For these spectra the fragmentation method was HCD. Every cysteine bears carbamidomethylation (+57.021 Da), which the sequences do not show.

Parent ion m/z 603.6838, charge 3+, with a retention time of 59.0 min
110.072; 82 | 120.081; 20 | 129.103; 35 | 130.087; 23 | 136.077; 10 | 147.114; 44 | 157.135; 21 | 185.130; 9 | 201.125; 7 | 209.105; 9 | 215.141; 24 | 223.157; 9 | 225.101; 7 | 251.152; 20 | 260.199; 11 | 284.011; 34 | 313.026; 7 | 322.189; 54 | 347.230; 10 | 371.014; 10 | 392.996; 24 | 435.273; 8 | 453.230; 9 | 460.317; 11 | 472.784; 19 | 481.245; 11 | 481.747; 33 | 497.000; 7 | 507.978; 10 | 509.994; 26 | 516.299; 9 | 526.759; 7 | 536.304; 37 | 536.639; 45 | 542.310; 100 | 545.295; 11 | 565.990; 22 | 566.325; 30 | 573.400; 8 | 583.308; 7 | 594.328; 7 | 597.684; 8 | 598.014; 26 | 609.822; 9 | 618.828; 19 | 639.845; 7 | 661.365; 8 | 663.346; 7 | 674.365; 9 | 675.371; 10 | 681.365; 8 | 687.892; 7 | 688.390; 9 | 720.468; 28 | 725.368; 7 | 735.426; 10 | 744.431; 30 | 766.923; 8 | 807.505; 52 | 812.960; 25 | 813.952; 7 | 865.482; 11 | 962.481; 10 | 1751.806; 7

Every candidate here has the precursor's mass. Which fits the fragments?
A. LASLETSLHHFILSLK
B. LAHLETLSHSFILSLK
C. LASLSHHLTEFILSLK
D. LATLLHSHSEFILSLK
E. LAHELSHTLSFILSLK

B (LAHLETLSHSFILSLK).

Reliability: 99%
Assignments:
147.11: y(1) +K
260.20: y(2) +L
347.23: y(3) +S
460.32: y(4) +L
573.40: y(5) +I
720.47: y(6) +F
807.51: y(7) +S
472.78: y(8)^2 +H
516.30: y(9)^2 +S
687.89: y(12)^2 +ETL
744.43: y(13)^2 +L
812.96: y(14)^2 +H
542.31: y(14)^3
565.99: y(15)^3 +A
185.13: b(2) +LA
322.19: b(3) +H
435.27: b(4) +L
865.48: b(8)
545.30: b(10)^2 +HS
618.83: b(11)^2 +F
675.37: b(12)^2 +I
129.10: y(1)-H2O
130.09: y(1)-NH3
735.43: y(13)-H2O^2
609.82: b(11)-H2O^2
157.14: a(2)
597.68: p-H2O^3
598.01: p-NH3^3
201.13: LS internal
209.11: AH internal
215.14: TL internal
223.16: HL-CO internal
225.10: SH internal
251.15: HL internal
481.25: HLET internal
110.07: Imm-H
120.08: Imm-F
566.33: y(15)^3 M+1
688.39: y(12)^2 M+1